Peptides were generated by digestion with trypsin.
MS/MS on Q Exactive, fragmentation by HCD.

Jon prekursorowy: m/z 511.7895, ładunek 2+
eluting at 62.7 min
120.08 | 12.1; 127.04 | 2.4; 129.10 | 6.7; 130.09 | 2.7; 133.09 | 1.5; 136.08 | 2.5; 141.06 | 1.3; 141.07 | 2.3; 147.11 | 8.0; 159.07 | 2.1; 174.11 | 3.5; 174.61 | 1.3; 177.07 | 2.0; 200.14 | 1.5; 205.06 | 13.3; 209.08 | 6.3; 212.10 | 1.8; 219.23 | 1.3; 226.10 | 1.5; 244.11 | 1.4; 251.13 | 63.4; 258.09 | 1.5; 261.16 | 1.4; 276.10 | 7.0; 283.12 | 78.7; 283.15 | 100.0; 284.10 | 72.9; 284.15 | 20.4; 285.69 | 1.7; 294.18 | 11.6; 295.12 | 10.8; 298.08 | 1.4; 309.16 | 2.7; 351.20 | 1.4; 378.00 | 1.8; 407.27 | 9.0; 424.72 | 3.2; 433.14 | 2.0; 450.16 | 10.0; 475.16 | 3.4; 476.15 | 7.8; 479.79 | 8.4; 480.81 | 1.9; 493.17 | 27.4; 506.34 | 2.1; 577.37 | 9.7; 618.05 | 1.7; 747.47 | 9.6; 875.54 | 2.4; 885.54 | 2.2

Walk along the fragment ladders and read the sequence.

The precursor ion at m/z 511.7895 carries charge 2+, so its neutral mass is 1021.564 Da.

Stepping through the y ions from the C-terminus, beginning from water plus a proton (19.018):
y1 147.11: +128.09 = K
y2 294.18: +147.07 = F
y3 407.27: +113.09 = L/I
y5 577.37: +170.10 = possibly A + V, or G + L/I (order not shown)
y7 747.47: +170.10 = possibly A + V, or G + L/I (order not shown)
y(n) 875.54: +128.07 = possibly Q, or A + G (order not shown)
The gap from the last y ion to the whole peptide (MH+) is 147.03, which corresponds to M(+15.99)

We read the b series from the N-terminus, starting from a proton (1.007):
b2 205.06: +204.05 = possibly G + M(+15.99) (order not shown)
b3 276.10: +71.04 = A

Joining the ladders at b 205.06 and y 875.54: 57.02 = G

From these steps alone: M[Oxidation]GA[170.10][170.10]LFK. Read L as L or I.

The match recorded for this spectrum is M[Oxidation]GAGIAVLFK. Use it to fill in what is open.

Gap 170.10 -> GI (170.106)
Gap 170.10 -> AV (170.106)
Peptide mass: 1021.563 Da (calculated).

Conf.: near certain
Fragment annotation:
147.11 → y1+
294.18 → y2+
407.27 → y3+
577.37 → y5+
747.47 → y7+
875.54 → y9+
205.06 → b2+
276.10 → b3+
129.10 → y1-H2O+
130.09 → y1-NH3+
141.07 → b2-CH4SO+
212.10 → b3-CH4SO+
258.09 → b3-H2O+
177.07 → a2+
479.79 → prec-CH4SO++
120.08 → imm. F